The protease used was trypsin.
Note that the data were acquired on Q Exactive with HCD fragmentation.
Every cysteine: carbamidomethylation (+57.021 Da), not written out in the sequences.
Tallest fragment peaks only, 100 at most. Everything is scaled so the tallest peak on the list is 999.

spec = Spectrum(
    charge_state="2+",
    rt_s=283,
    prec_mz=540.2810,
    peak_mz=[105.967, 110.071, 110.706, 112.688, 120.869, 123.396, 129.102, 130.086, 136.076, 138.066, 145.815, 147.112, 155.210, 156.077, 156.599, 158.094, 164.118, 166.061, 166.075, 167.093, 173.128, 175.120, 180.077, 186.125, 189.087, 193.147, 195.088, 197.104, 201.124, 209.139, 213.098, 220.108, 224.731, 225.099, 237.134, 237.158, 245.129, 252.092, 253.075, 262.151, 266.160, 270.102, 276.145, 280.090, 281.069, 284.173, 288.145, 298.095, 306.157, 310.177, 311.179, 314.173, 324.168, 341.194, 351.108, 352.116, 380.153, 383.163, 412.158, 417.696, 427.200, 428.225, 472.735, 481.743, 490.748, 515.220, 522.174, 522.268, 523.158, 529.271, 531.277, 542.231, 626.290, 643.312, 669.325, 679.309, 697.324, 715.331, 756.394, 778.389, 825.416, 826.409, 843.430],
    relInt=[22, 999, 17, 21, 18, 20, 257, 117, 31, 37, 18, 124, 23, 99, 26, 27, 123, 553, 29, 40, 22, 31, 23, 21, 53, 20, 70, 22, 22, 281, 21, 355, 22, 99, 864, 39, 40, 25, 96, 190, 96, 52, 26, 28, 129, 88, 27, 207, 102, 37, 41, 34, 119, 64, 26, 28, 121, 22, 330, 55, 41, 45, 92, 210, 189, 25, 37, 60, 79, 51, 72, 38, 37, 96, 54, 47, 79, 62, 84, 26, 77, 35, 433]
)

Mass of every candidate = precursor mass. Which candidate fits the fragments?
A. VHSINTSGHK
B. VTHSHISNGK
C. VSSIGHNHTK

(A)
Matched b and y fragment ions: 11 for A, 3 for B and 2 for C.

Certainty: 99%
Matched peaks: 147.112 (y1+), 284.173 (y2+), 341.194 (y3+), 428.225 (y4+), 529.271 (y5+), 643.312 (y6+), 756.394 (y7+), 843.430 (y8+), 490.748 (y9++), 237.134 (b2+), 324.168 (b3+), 129.102 (y1-H2O+), 130.086 (y1-NH3+), 266.160 (y2-H2O+), 626.290 (y6-NH3+), 825.416 (y8-H2O+), 826.409 (y8-NH3+), 481.743 (y9-H2O++), 306.157 (b3-H2O+), 778.389 (b8-H2O+), 209.139 (a2+), 531.277 (p-H2O++), 167.093 (int(GH-CO)), 173.128 (int(SI-CO)), 189.087 (int(TS)), 195.088 (int(GH)), 197.104 (int(HS-CO)), 201.124 (int(SI)), 225.099 (int(HS)), 110.071 (imm. H)